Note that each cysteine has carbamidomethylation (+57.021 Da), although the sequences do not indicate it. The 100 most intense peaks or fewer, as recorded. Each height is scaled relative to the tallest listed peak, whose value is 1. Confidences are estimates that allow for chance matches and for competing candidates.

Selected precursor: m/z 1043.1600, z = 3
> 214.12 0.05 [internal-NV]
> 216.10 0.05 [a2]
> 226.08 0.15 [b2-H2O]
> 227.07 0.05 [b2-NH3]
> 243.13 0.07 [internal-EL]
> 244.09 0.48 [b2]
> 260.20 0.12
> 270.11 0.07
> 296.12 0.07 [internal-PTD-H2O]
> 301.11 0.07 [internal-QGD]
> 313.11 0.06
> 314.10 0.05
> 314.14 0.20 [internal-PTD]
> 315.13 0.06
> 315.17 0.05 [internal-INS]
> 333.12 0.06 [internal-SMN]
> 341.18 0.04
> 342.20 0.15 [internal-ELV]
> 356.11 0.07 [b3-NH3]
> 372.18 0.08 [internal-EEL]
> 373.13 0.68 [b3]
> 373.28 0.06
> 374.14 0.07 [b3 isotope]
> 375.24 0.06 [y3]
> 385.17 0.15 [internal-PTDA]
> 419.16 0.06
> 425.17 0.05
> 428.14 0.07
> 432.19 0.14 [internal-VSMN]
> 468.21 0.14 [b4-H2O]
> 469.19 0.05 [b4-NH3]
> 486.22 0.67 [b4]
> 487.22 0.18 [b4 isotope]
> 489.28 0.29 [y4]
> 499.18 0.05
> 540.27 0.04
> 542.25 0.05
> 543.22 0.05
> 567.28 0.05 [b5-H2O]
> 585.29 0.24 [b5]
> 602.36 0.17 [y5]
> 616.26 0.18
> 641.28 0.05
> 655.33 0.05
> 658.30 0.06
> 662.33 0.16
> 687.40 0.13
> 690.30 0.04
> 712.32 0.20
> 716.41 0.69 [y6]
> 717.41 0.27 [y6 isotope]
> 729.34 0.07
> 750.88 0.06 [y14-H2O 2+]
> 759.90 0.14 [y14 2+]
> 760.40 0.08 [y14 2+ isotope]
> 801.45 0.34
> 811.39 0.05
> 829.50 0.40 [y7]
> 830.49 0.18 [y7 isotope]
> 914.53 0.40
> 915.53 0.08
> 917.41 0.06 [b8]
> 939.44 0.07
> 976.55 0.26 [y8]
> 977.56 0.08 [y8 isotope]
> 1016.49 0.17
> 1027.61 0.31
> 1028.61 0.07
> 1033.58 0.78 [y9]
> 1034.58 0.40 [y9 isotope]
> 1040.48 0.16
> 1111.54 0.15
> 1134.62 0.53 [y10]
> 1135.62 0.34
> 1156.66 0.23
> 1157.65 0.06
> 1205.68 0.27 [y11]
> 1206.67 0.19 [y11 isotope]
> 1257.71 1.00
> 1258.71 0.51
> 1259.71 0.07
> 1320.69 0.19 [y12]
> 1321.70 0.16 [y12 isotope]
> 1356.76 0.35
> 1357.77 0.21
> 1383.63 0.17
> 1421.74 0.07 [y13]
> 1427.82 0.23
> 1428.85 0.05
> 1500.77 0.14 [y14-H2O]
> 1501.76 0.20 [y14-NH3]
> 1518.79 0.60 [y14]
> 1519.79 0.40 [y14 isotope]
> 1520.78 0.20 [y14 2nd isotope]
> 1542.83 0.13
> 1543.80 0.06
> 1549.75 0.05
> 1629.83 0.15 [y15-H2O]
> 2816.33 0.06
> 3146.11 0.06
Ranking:
1. NEELVSMNVQGDYEPTDATGFININSLR as its M+1 isotope (85%)
Modifications: none; Formula: C133H208N36O49S; Matched intensity: 61%; Stretches of unproven order: N1-E2, S6-N8, V9-E14, S26-R28

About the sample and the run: The sample under study is from Homo sapiens. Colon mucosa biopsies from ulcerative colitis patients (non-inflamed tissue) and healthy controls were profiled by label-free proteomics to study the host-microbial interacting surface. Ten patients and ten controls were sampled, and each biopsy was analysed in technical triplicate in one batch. Conditions of this sample: material: colon mucosa biopsy (sigmoid); clinical group: ulcerative colitis (non-inflamed tissue); method: nanoLC C18, Q Exactive Plus, positive DDA, label-free. Fragmentation = HCD.